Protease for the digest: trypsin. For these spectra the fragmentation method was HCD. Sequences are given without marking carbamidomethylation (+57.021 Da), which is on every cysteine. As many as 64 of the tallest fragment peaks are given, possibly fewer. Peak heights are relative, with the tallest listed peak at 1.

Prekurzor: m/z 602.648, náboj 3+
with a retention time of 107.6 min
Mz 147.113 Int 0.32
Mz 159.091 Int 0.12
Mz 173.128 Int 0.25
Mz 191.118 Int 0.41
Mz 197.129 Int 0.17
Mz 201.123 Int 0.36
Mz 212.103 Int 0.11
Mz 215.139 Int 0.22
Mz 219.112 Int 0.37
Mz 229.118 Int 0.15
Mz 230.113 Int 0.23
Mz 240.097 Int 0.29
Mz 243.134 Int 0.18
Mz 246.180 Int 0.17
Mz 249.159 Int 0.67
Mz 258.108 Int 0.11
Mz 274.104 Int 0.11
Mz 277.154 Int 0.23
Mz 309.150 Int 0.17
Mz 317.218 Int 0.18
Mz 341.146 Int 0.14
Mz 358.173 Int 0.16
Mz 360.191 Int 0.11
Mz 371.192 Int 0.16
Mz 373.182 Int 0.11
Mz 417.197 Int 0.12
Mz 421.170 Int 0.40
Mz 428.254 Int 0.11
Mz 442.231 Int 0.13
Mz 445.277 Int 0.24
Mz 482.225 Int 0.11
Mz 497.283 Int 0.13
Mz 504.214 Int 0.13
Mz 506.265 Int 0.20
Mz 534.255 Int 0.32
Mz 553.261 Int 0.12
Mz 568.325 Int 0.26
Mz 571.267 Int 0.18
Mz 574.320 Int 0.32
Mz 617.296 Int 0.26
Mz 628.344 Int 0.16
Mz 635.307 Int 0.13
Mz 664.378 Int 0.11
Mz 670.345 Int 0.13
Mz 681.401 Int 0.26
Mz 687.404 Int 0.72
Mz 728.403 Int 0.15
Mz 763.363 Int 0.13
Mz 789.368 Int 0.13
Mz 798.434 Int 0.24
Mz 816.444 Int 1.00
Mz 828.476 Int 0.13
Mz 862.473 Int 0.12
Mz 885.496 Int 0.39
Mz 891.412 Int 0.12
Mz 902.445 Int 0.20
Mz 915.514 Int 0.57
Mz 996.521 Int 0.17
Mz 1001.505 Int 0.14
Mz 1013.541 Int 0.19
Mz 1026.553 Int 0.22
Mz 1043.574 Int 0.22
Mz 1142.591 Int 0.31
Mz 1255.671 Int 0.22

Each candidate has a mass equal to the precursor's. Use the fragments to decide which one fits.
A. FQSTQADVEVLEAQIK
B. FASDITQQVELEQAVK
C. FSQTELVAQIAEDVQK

FASDITQQVELEQAVK, labeled B. The b and y ion matches total 1 for A, 15 for B and 1 for C.

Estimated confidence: firm
Explained peaks: [(147.113, "y1"), (246.180, "y2"), (317.218, "y3"), (445.277, "y4"), (574.320, "y5"), (687.404, "y6"), (816.444, "y7"), (915.514, "y8"), (1043.574, "y9"), (219.112, "b2"), (421.170, "b4"), (534.255, "b5"), (635.307, "b6"), (763.363, "b7"), (891.412, "b8"), (428.254, "y4-NH3"), (798.434, "y7-H2O"), (1026.553, "y9-NH3"), (617.296, "b6-H2O"), (191.118, "a2"), (197.129, "IT-H2O internal"), (201.123, "DI-CO internal"), (212.103, "TQ-H2O internal"), (215.139, "IT internal"), (229.118, "DI internal"), (230.113, "TQ internal"), (240.097, "EQ-H2O internal"), (243.134, "EL internal"), (258.108, "EQ internal"), (274.104, "ASD internal"), (358.173, "TQQ internal"), (371.192, "LEQ internal"), (417.197, "SDIT internal"), (442.231, "LEQA internal")]